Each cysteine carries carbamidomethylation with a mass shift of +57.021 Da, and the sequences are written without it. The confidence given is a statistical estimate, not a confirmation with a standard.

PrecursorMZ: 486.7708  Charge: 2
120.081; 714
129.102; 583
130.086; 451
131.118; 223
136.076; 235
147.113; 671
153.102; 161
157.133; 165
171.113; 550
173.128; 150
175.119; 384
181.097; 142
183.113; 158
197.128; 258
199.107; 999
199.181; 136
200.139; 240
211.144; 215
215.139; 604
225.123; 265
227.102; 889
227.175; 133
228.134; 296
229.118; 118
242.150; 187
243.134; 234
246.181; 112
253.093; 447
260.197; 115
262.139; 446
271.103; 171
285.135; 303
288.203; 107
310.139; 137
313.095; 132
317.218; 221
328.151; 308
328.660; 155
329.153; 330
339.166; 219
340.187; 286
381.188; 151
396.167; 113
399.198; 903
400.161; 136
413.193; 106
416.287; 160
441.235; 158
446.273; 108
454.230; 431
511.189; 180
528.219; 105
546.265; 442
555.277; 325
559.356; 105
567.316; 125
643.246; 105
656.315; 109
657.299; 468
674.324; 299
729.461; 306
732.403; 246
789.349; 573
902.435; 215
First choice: [Acetyl]-ADNTLVAVK (prob. 30%) / anything else (prob. 70%)
Measured neutral mass: 971.527 Da
Fragment matches: 129.10 y1-H2O, 130.09 y1-NH3, 147.11 y1, 246.18 y2, 317.22 y3, 416.29 y4

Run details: The biological source of the sample is Homo sapiens. Sample details: strain: MOLM-14; material: cells; genotype: NRAS G12C; extract: multiplexed kinase inhibitor bead enrichment. The proteins underwent trypsin digestion. Instrument = Q Exactive HF; fragmentation = HCD.